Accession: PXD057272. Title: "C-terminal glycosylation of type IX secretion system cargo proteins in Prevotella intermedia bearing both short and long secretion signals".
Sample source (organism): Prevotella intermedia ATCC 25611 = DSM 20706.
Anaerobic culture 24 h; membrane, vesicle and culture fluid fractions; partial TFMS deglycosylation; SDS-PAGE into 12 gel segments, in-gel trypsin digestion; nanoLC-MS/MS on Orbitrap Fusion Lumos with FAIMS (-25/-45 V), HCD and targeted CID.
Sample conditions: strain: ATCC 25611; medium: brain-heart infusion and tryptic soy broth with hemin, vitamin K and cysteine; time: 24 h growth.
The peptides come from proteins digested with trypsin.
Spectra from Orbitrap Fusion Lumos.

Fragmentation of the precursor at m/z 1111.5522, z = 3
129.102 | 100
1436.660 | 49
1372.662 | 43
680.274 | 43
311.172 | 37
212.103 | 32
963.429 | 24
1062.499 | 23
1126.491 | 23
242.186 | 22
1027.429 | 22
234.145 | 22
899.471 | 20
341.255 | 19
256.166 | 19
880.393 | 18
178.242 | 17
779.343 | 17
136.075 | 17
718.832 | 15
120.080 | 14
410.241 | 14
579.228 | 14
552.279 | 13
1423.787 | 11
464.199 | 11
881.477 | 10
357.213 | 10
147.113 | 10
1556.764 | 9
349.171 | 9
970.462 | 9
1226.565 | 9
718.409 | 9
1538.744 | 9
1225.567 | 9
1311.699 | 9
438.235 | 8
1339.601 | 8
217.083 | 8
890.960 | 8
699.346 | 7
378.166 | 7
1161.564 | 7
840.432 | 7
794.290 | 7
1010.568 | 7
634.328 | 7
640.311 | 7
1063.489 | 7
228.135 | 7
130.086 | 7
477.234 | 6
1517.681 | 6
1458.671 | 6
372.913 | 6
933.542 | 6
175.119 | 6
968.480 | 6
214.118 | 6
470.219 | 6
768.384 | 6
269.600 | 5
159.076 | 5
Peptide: IKVTFEYKSDVLGTTDVPNVVM[+15.9949]TVTDDDSK (0.99)
Mods: oxidation on M22
Calculated monoisotopic mass: 3331.6381 Da
Precursor error: -1.0 ppm
Matched intensity: 78%
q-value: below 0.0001
Fragment matches:
  147.113 y1
  234.145 y2
  349.171 y3
  464.199 y4
  579.228 y5
  680.274 y6
  779.343 y7
  880.393 y8
  1027.429 y9
  1126.491 y10
  1225.567 y11
  1339.601 y12
  1436.660 y13
  718.832 y13²⁺
  1372.662 y25²⁺
  242.186 b2
  341.255 b3
  718.409 b6
  881.477 b7
  1423.787 b12
  899.471 b16²⁺
  129.102 y1-H2O
  130.086 y1-NH3
  963.429 y9-CH4SO
  1062.499 y10-CH4SO
  1161.564 y11-CH4SO
  890.960 b16-NH3²⁺
  159.076 internal GT
  212.103 internal PN
  214.118 internal NV
  217.083 internal TD
  311.172 internal VPN
  378.166 internal TFE
  410.241 internal VPNV
  477.234 internal VTFE
  120.080 Imm-F
  136.075 Imm-Y
  1226.565 y11 M+1